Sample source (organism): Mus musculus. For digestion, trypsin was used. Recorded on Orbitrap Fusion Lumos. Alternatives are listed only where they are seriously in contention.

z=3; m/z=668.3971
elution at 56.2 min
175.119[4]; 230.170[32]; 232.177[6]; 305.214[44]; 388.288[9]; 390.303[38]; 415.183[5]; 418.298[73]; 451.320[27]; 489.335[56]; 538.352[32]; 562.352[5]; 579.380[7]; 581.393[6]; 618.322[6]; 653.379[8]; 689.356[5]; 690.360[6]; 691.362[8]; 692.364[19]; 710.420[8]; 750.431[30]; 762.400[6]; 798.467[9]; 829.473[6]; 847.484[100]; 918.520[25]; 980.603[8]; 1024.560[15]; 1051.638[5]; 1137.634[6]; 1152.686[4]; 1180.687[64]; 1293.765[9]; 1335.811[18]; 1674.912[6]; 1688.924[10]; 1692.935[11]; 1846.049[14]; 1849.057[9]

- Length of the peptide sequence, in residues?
  The peptide is 9 residues long.

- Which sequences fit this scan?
  #1 [+304.2071]-K[+304.2071]ENAELMQK[+304.2071], probability 0.99

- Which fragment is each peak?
  305.21 (cleaved tag) | 451.32 (y1) | 562.35 (y2-NH3) | 579.38 (y2) | 710.42 (y3) | 980.60 (b3) | 1051.64 (b4) | 1137.63 (y7) | 1152.69 (a5) | 1180.69 (b5) | 1293.77 (b6)
Likely also present: [+304.2071]-IAPPDSK[+304.2071], 2+, precursor 668.41. Ions: 489.34 (b2) | 538.35 (y2) | 653.38 (y3) | 750.43 (y4) | 798.47 (b5) | 847.48 (y5) | 918.52 (y6)